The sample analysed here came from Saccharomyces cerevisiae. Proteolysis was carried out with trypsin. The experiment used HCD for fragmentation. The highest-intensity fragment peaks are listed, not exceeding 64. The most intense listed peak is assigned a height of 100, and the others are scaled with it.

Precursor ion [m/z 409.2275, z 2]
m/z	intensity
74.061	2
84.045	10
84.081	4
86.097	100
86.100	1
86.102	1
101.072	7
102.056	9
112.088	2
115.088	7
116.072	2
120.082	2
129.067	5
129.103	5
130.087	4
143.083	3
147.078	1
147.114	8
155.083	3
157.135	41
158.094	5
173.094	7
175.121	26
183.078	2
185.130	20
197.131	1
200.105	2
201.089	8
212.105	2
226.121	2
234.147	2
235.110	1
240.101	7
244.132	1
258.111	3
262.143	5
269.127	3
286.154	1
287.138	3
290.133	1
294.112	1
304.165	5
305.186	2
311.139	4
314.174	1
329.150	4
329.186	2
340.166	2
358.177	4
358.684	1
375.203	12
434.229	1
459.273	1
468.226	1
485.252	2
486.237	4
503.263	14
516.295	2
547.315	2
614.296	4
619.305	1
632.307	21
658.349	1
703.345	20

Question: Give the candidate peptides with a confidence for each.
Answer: AAQLEASK
Certainty: 0.99

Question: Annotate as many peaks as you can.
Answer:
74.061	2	unassigned
84.045	10	immonium E-H2O
84.081	4	immonium K-NH3
86.097	100	immonium L/I
86.100	1	unassigned
86.102	1	unassigned
101.072	7	immonium Q
102.056	9	immonium E
112.088	2	unassigned
115.088	7	a2
116.072	2	unassigned
120.082	2	unassigned
129.067	5	unassigned
129.103	5	y1-H2O
130.087	4	y1-NH3
143.083	3	b2
147.078	1	unassigned
147.114	8	y1
155.083	3	unassigned
157.135	41	unassigned
158.094	5	unassigned
173.094	7	unassigned
175.121	26	unassigned
183.078	2	unassigned
185.130	20	unassigned
197.131	1	unassigned
200.105	2	unassigned
201.089	8	unassigned
212.105	2	unassigned
226.121	2	unassigned
234.147	2	y2
235.110	1	unassigned
240.101	7	unassigned
244.132	1	unassigned
258.111	3	unassigned
262.143	5	unassigned
269.127	3	unassigned
286.154	1	unassigned
287.138	3	unassigned
290.133	1	unassigned
294.112	1	unassigned
304.165	5	unassigned
305.186	2	y3
311.139	4	unassigned
314.174	1	internal-LEA
329.150	4	unassigned
329.186	2	y6-H2O++
340.166	2	unassigned
358.177	4	unassigned
358.684	1	unassigned
375.203	12	unassigned
434.229	1	y4
459.273	1	unassigned
468.226	1	unassigned
485.252	2	unassigned
486.237	4	unassigned
503.263	14	unassigned
516.295	2	unassigned
547.315	2	y5
614.296	4	unassigned
619.305	1	unassigned
632.307	21	unassigned
658.349	1	y6-NH3
703.345	20	unassigned

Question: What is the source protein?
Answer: Bifunctional purine biosynthetic protein ADE5,7 (ADE57, P07244), residues 103 to 110.

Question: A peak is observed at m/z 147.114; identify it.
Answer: The m/z 147.114 peak is y1, meaning the last residue (K), charge 1+.

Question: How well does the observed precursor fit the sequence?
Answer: We calculate m/z 409.2243, so the error is +7.7 ppm.

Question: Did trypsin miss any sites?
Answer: Zero missed sites.